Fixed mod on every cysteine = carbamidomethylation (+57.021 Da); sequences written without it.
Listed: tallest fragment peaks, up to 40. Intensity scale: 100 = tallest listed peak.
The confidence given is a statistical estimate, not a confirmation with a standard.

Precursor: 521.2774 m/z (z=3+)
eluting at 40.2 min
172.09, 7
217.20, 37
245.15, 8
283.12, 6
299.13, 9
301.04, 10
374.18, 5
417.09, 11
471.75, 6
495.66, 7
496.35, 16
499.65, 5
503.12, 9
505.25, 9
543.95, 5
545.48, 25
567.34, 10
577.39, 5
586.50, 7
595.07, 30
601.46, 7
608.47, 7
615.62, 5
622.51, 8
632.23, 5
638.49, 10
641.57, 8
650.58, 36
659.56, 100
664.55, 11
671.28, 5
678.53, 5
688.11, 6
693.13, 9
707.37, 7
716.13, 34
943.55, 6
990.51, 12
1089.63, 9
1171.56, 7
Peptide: MIEVVCNDRLGKK
P(correct): 99%
Could also be: none found
PTMs: only the fixed ones
Theoretical neutral mass: 1560.8116 Da
Intensity explained: 64%
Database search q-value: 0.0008
Species: Pogona vitticeps
Order not shown by the fragments: C6-D8, R9-K13
Fragment annotation:
217.20 a2
245.15 b2
301.04 y5++
374.18 b3
495.66 y8++
545.48 y9++
595.07 y10++
601.46 y5
650.58 y11-H2O++
659.56 y11++
716.13 y12++
943.55 b8-H2O
990.51 y8
1089.63 y9
1171.56 y10-NH3

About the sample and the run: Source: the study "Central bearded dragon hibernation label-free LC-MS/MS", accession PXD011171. Species: Pogona vitticeps. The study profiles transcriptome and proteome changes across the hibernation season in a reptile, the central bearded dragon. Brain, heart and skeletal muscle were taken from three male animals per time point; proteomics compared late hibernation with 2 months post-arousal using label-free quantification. The digestion used trypsin. MS/MS acquired on Orbitrap Fusion Lumos. MS2 resolution: low (0.5 m/z tolerance).